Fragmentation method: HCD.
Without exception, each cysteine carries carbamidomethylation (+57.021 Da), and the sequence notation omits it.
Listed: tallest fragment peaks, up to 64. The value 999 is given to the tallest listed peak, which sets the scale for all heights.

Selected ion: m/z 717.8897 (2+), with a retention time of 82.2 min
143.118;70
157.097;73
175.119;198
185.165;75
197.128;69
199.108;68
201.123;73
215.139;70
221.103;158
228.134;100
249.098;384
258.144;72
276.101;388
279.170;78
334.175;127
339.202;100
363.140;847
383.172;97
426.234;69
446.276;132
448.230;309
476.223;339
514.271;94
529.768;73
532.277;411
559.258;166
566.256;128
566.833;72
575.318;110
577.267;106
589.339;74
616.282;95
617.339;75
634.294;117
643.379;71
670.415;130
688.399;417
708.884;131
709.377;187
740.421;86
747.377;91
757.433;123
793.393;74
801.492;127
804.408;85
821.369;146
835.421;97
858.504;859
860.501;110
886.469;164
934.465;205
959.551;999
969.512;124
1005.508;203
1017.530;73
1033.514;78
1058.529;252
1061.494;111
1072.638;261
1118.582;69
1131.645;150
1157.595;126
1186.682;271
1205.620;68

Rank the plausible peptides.
[Gln->pyro-Glu]-QHNLTGILETAVR (prob. 0.99)

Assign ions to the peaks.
{"y1 +R": 175.119, "y4 +TAV": 446.276, "y5 +E": 575.318, "y6 +L": 688.399, "y7 +I": 801.492, "y8 +G": 858.504, "y9 +T": 959.551, "y10 +L": 1072.638, "y11 +N": 1186.682, "b2 +[Gln->pyro-Glu]-QH": 249.098, "b3 +N": 363.140, "b4 +L": 476.223, "b5 +T": 577.267, "b6 +G": 634.294, "b7 +I": 747.377, "b5-H2O": 559.258, "b6-H2O": 616.282, "a2": 221.103, "a4": 448.230, "precursor-H2O++": 708.884, "precursor-NH3++": 709.377, "internal LT-H2O": 197.128, "internal LT": 215.139, "internal NL": 228.134}

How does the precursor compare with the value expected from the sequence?
The m/z should be 717.8886 in theory, so the error is +1.5 ppm.